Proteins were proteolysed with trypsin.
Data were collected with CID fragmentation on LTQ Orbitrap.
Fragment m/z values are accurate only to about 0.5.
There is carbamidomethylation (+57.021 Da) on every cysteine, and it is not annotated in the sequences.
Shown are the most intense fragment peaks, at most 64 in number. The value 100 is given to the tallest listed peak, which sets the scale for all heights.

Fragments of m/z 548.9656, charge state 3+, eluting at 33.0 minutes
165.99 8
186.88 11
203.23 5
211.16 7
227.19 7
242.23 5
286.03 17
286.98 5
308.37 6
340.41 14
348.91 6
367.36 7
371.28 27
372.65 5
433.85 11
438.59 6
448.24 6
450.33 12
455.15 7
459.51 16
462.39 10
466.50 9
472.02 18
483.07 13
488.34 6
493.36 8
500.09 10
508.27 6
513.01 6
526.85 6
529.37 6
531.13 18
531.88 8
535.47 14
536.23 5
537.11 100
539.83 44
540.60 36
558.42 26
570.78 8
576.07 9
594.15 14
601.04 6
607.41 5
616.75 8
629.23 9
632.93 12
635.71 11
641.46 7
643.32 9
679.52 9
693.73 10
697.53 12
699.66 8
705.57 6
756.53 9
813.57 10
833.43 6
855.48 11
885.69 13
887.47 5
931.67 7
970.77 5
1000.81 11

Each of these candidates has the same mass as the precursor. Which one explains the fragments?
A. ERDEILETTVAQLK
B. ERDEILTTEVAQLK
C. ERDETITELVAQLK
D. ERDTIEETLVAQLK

Option A. Compare the matched b and y ions: 10 for A, 8 for B, 8 for C and 8 for D.

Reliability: high
Peak annotations: y2-H2O = 242.23, y3-NH3 = 371.28, y4 = 459.51, b9-H2O²⁺ = 535.47, y5 or y10²⁺ = 558.42, b10²⁺ = 594.15, y6-H2O = 641.46, b5 = 643.32, b12²⁺ = 693.73, b6 = 756.53, b7 = 885.69